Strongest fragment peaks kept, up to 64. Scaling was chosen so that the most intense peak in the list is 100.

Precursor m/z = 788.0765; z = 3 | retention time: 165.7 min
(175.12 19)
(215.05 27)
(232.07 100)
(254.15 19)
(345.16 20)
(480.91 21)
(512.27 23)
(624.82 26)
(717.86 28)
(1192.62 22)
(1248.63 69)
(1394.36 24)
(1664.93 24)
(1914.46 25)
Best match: AC[+57.0215]IASGIAALWGPAHGGANEAVLR
Confidence: highly likely, 90%
PTMs: carbamidomethylation on C2; Molecular formula: C103H164N32O30S; Calculated mass: 2361.2012 Da; Precursor error: +2.7 ppm; Matched intensity: 64%; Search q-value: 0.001; Source protein: Citrate synthase (gltA, P14165); Protein's organism: Pseudomonas aeruginosa; Neutral mass: 2361.208 Da; Order taken from the database: A1-C2, A4-L10, G12-A14, H15-L23
Peak annotations:
175.12	y1
512.27	y10^2+
1248.63	y13
624.82	y13^2+
717.86	y14^2+
232.07	b2
345.16	b3

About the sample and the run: Organism: Pseudomonas aeruginosa PAO1. Sample details: material: cells; medium: M9 minimal medium; time: 16 h (mid-log phase). Proteins were subjected to digestion with trypsin. The instrument was Q Exactive.